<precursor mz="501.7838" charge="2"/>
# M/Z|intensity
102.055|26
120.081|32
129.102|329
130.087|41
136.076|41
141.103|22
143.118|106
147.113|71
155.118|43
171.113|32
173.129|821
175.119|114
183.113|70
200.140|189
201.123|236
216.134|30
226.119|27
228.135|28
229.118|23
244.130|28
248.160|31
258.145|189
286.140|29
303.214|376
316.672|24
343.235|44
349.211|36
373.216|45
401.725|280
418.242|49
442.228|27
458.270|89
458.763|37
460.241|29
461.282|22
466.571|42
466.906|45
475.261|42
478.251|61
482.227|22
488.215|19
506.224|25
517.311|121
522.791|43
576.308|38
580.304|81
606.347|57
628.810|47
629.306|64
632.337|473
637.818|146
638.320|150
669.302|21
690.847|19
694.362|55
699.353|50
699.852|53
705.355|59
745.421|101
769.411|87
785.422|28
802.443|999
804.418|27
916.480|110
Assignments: y1 175.119, y2 303.214, y3 418.242, y4 517.311, y5 632.337, y5++ 316.672, y6 745.421, y6++ 373.216, y7 802.443, y7++ 401.725, y8++ 458.270, b2 201.123, b3 258.145, y7-NH3 785.422, b2-H2O 183.113, a2 173.129, internal-LG-CO 143.118, internal-LG 171.113, internal-DK-CO 216.134, internal-ID 229.118, internal-DK 244.130, internal-GID 286.140
Best match: SLGIDVDKR, almost certain, 99%
Formula: C42H75N13O15 | Monoisotopic mass: 1001.5506 Da | Error: +2.5 ppm | Explained intensity: 64% | Bonds covered: 8 of 8 | Organism: Methanococcus maripaludis | Observed mass: 1001.553 Da
Apparently also in the isolation window: NLDDKFYKETTK/3 at m/z 501.26, with y1 147.113, b2 228.135, y2 248.160, y3 349.211, y4 478.251, y5 606.347, y6 769.411, y7 916.480

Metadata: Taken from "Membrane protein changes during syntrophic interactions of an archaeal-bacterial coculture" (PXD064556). Organisms in this study: Nitratidesulfovibrio vulgaris str. Hildenborough and Methanococcus maripaludis S2. Experimental condition: treatment: monoculture; material: whole cells; medium: CCMA medium, anaerobic, 37 °C; time: stationary phase. Digest: trypsin. Measured on Orbitrap Exploris 480 (HCD).